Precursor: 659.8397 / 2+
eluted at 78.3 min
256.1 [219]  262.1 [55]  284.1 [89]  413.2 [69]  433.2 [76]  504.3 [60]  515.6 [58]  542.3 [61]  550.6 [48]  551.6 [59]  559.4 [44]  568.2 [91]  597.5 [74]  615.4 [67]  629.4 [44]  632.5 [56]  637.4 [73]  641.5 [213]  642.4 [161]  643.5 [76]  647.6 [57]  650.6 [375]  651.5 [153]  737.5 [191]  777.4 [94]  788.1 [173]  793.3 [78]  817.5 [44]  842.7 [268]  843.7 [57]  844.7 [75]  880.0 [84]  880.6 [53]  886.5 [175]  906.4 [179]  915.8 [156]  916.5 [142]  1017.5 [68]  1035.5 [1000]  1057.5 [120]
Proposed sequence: (cam)-LIEEDDTSVLK, probability 0.35
Fragment annotation: a2 256.1 | b2 284.1 | b3 413.2 | b4 542.3 | a5 629.4 | prec-H2O++ 650.6 | y7 777.4 | y8 906.4 | y9-H2O 1017.5 | y9 1035.5

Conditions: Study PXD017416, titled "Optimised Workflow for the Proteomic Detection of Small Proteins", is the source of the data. The analysed material came from Bacillus subtilis subsp. subtilis str. 168. Sample conditions: strain: 168 trp+; material: cells; extract: trypsin digest; method: LTQ Orbitrap Elite, CID. The sample was digested using trypsin. Precursor fragmentation: CID. Fragments were measured at unit resolution, so match them within 0.5 m/z.